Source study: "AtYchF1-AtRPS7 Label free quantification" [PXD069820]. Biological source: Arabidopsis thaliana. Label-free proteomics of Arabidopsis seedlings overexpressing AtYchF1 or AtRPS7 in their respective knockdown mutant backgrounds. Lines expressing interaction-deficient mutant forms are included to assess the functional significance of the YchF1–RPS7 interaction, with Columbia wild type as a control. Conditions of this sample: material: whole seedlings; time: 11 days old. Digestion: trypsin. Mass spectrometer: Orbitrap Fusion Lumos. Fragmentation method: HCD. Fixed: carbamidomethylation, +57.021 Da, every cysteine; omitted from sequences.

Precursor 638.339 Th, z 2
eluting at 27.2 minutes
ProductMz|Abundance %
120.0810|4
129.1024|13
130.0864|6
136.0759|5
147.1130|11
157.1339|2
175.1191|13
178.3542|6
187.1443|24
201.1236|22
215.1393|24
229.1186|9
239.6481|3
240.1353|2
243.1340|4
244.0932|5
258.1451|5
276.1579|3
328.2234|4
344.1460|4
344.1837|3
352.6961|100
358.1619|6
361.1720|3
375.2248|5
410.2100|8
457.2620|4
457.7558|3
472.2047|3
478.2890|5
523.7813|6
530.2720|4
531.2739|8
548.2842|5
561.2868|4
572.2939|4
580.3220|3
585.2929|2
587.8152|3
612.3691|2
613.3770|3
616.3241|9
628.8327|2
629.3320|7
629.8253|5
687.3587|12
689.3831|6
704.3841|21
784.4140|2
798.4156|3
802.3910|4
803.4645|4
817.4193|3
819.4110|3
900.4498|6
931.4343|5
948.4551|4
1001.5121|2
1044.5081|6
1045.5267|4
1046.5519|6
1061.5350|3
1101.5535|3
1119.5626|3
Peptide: TLLEDPEFRR (99%)
Modifications: none | Formula: C56H90N16O18 | Calculated monoisotopic mass: 1274.6619 Da | Share of listed intensity explained: 61% | Bonds covered: 7 of 9 | Observed mass: 1274.663 Da | Stretches of unproven order: P6-E7, F8-R9
Peak labels:
- 120.0810: imm(F)
- 175.1191: y1
- 187.1443: a2
- 215.1393: b2
- 243.1340: internal LE
- 328.2234: b3
- 344.1837: y5-NH3++
- 352.6961: y5++
- 358.1619: internal LED
- 410.2100: y6++
- 457.2620: b4
- 478.2890: y3
- 530.2720: internal PEFR
- 531.2739: y8++
- 572.2939: b5
- 587.8152: y9++
- 629.3320: precursor-H2O++
- 629.8253: precursor-NH3++
- 687.3587: y5-NH3
- 704.3841: y5
- 802.3910: y6-NH3
- 819.4110: y6
- 931.4343: y7-NH3
- 948.4551: y7
- 1044.5081: y8-NH3
- 1061.5350: y8
- 1101.5535: b9
Probably co-isolated: DLDQLKADVEK, 2+, precursor 637.34. Ions: y1 147.1130, b2 229.1186, y2 276.1579, b3 344.1460, y3 375.2248, b4 472.2047, y5 561.2868, b5 585.2929, y6 689.3831